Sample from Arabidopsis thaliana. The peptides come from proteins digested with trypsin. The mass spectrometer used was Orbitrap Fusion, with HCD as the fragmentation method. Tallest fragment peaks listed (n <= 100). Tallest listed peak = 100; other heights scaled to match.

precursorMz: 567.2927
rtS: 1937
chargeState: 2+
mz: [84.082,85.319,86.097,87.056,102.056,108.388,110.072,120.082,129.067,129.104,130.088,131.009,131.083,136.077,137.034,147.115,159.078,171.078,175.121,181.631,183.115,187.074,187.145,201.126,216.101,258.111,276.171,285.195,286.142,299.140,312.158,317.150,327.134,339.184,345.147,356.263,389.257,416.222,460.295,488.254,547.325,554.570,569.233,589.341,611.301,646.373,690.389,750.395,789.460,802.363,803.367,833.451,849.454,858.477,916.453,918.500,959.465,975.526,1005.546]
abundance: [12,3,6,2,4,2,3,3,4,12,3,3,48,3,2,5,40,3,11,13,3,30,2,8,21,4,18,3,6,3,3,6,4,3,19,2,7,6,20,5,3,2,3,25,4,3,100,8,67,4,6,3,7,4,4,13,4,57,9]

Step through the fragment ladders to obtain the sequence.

Neutral mass 1132.571 Da (precursor m/z 567.2927, 2+).

y series, read from the C-terminus, starting from water plus a proton (19.018):
y1 175.121: +156.103 = R
y3 389.257: +214.136 = a gap, perhaps L/I + T
y4 460.295: +71.038 = A
y5 589.341: +129.046 = E
y6 690.389: +101.048 = T
y7 789.460: +99.071 = V
y8 918.500: +129.040 = E
y9 975.526: +57.026 = G
The last y ion falls 158.05 short of MH+, which corresponds to a gap, perhaps A + S, or G + T

b series | from N-terminus | start H+ (1.007):
b2 159.078: +158.071 = a gap, perhaps A + S, or G + T
b3 216.101: +57.023 = G
b4 345.147: +129.046 = E

These steps get as far as <gap 158.071>GEVTEA<gap 214.136>R, leaving the gaps open.

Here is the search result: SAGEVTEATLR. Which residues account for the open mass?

158.071: SA, 158.069 by calculation
214.136: TL, 214.132 by calculation
The peptide's calculated mass is 1132.572 Da.

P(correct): 99%
Ions assigned: 175.121 y1 | 389.257 y3 | 460.295 y4 | 589.341 y5 | 690.389 y6 | 789.460 y7 | 918.500 y8 | 975.526 y9 | 159.078 b2 | 216.101 b3 | 345.147 b4 | 327.134 b4-H2O | 131.083 a2 | 317.150 a4 | 129.067 internal AG | 183.115 internal VT-H2O | 187.074 internal GE | 201.126 internal VT | 258.111 internal AGE | 286.142 internal GEV | 86.097 immonium L/I | 102.056 immonium E